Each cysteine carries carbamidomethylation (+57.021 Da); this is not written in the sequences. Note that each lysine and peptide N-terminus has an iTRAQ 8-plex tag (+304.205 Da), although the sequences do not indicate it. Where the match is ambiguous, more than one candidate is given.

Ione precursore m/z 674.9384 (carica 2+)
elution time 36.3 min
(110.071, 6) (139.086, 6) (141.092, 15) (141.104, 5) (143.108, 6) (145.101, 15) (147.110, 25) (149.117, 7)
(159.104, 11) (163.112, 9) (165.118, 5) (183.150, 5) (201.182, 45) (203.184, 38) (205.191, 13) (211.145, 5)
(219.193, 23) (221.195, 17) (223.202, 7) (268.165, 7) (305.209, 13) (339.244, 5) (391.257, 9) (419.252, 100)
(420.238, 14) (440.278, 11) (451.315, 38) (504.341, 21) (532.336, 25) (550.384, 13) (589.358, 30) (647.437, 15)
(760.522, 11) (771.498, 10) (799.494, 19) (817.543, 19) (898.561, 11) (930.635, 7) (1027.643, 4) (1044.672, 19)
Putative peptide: NIGPLVK
Confidence in the match: fairly high
Close rivals: nothing close
Modified residues: only the fixed ones | Molecular formula: C48[13C]14H109N15[15N]2O15 | Error: -5.7 ppm | Matched intensity: 52% | Bonds covered: 5 of 6 | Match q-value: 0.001 | Measured neutral mass: 1347.862 Da
Annotated peaks: 451.315 is y1 | 550.384 is y2 | 760.522 is y4 | 817.543 is y5 | 930.635 is y6 | 419.252 is b1 | 532.336 is b2 | 589.358 is b3 | 799.494 is b5 | 898.561 is b6 | 391.257 is a1 | 504.341 is a2 | 771.498 is a5 | 183.150 is internal PL-CO | 211.145 is internal PL | 268.165 is internal IGP | 305.209 is whole tag

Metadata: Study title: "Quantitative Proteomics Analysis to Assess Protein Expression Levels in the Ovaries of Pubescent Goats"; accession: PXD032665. In terms of species, the sample is from Capra hircus. Experimental condition: strain: Anhui white goat; material: ovary; itraq mix: prepubertal and pubertal ovaries. Proteins were digested with trypsin. What were the spectra measured on? Q Exactive HF.